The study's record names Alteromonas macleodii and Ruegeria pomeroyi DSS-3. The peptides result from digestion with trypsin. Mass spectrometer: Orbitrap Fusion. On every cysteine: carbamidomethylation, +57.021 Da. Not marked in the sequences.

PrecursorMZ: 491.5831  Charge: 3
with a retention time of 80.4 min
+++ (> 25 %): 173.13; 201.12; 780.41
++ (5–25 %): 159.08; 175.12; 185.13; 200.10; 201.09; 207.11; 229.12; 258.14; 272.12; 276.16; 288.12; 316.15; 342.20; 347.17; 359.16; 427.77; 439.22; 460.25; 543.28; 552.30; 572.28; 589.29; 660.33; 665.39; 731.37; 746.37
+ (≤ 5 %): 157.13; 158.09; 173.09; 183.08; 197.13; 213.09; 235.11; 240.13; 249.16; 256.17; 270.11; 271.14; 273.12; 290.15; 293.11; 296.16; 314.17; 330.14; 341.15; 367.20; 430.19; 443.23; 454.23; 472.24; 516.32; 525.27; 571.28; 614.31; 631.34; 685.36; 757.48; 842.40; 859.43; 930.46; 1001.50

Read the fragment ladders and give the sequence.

Given a precursor m/z of 491.5831 and a charge of 3+, the neutral mass equals 1471.727 Da.

Starting from water plus a proton (19.018), the y series reads from the C-terminus:
y1 175.12: +156.10 = R
y2 290.15: +115.03 = D
y3 347.17: +57.02 = G
y4 460.25: +113.08 = L/I
y5 589.29: +129.04 = E
y6 660.33: +71.04 = A
y7 731.37: +71.04 = A
y8 859.43: +128.06 = Q
y9 930.46: +71.03 = A
y10 1001.50: +71.04 = A
Remaining mass between the last y ion and MH+: 471.23 = an unread stretch

b series from the N-terminal end, starting value H+ (1.007):
b2 159.08: +158.07 = perhaps A + S, or G + T (order unknown)
b3 288.12: +129.04 = E
b4 359.16: +71.04 = A
b5 472.24: +113.08 = L/I
b6 543.28: +71.04 = A
b7 614.31: +71.03 = A

These steps get as far as <gap 158.07>EALAAQAAELGDR, leaving the gaps open. Each L may be isoleucine.

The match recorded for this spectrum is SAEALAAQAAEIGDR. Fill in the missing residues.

The gap of 158.07 is SA, calculated 158.069.
The whole peptide comes to 1471.727 Da, against 1471.727 measured.

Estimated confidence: near certain
Labelled peaks: y4 at 460.25, y1 at 175.12, y7 at 731.37, y6 at 660.33, y3 at 347.17, y5 at 589.29, b2 at 159.08, b6 at 543.28, b4 at 359.16, b3 at 288.12, internal-AEA at 272.12, y3-NH3 at 330.14, b5 at 472.24, b6-H2O at 525.27, y8-NH3 at 842.40, b4-H2O at 341.15, y5-H2O at 571.28, y8 at 859.43, internal-AAQ at 271.14, y1-NH3 at 158.09, b5-H2O at 454.23, internal-ALA at 256.17, b7 at 614.31, y9 at 930.46, y2-NH3 at 273.12, internal-EAL-H2O at 296.16, y4-NH3 at 443.23, y10 at 1001.50, b3-H2O at 270.11, y2 at 290.15, internal-EAL at 314.17
Probable second peptide in the scan: SLDLLYEK [z=2] - b2 at 201.12, y2 at 276.16, b3 at 316.15, y3 at 439.22, y4 at 552.30, y5 at 665.39, y6 at 780.41